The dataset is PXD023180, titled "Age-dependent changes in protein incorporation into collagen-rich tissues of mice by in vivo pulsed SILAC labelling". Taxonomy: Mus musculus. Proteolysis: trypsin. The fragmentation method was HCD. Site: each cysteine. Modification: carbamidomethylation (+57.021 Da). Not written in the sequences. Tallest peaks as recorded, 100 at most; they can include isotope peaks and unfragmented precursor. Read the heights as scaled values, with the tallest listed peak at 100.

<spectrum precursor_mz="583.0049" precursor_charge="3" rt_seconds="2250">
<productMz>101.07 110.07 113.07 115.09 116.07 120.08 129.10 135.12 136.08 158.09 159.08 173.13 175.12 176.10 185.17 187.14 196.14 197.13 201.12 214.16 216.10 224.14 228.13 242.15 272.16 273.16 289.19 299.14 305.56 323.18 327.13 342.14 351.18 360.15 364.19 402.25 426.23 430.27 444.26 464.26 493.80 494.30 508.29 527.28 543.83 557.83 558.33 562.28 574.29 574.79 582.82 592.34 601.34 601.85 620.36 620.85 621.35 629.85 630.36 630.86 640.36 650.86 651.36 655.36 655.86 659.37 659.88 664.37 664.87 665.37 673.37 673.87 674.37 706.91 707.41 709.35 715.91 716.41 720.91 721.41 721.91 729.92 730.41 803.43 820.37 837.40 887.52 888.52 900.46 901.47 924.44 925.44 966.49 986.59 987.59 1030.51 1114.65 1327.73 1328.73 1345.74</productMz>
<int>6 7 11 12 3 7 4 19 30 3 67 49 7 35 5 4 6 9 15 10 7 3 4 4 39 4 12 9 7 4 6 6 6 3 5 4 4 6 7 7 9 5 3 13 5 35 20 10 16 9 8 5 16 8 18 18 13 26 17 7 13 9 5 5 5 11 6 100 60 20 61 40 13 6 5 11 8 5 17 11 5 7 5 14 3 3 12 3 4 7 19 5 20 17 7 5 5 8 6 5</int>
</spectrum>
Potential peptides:
#1 VGGHLRPGIVQSGSIIR[+0.9840]	probable, 90%
Matched intensity: 68%
Backbone bonds with an ion: 11 of 16
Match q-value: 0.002
Source protein: Basement membrane-specific heparan sulfate proteoglycan core protein (Hspg2, E9PZ16)
Location: 3521-3537
Fragment assignments: 176.10: y1; 289.19: y2; 351.18: b4; 464.26: b5; 620.36: b6; 887.52: b9; 444.26: b9(2+); 986.59: b10; 493.80: b10(2+); 1114.65: b11; 557.83: b11(2+); 601.34: b12(2+); 629.85: b13(2+); 1345.74: b14; 673.37: b14(2+); 729.92: b15(2+); 158.09: y1-18; 159.08: y1-17; 272.16: y2-17; 592.34: b12-18(2+); 620.85: b13-18(2+); 1327.73: b14-18; 664.37: b14-18(2+); 720.91: b15-18(2+); 129.10: a2; 323.18: a4; 173.13: SI-28 internal; 201.12: SI internal; 216.10: QS internal; 228.13: VQ internal; 360.15: QSGS internal; 101.07: Q immonium; 110.07: H immonium; 273.16: y2-17 iso1; 494.30: b10(2+) iso1; 558.33: b11(2+) iso1; 601.85: b12(2+) iso1; 621.35: b13-18(2+) iso1; 630.36: b13(2+) iso1; 630.86: b13(2+) iso2; 664.87: b14-18(2+) iso1; 665.37: b14-18(2+) iso2; 673.87: b14(2+) iso1; 674.37: b14(2+) iso2; 721.41: b15-18(2+) iso1; 721.91: b15-18(2+) iso2; 730.41: b15(2+) iso1; 888.52: b9 iso1; 987.59: b10 iso1; 1328.73: b14-18 iso1